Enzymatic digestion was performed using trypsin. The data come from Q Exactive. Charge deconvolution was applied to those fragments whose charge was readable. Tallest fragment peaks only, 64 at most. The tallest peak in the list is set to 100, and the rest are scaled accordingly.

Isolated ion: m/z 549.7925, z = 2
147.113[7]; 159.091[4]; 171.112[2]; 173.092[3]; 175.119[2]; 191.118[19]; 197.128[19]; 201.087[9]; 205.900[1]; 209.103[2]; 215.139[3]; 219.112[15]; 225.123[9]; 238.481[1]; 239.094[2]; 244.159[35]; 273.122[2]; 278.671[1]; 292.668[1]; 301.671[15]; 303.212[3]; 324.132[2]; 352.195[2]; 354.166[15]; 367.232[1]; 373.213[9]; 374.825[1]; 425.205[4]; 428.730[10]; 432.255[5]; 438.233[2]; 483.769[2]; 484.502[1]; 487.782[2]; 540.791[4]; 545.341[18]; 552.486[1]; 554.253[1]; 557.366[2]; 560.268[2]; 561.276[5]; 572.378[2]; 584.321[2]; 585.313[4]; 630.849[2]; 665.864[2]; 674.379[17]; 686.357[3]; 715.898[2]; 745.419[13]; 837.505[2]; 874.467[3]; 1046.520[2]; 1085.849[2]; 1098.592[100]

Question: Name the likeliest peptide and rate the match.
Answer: {"[Gln->pyro-Glu]-QLEAELERK": 0.99}

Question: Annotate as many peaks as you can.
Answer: y_1 = 147.11, y_2 = 303.21, y_3 = 432.26, y_4 = 545.34, y_5 = 674.38, y_6 = 745.42, y_6^2 = 373.21, y_7 = 874.47, b_2 = 225.12, b_3 = 354.17, b_4 = 425.21, b_5 = 554.25, y_7-18^2 = 428.73, a_2 = 197.13, parent-18^2 = 540.79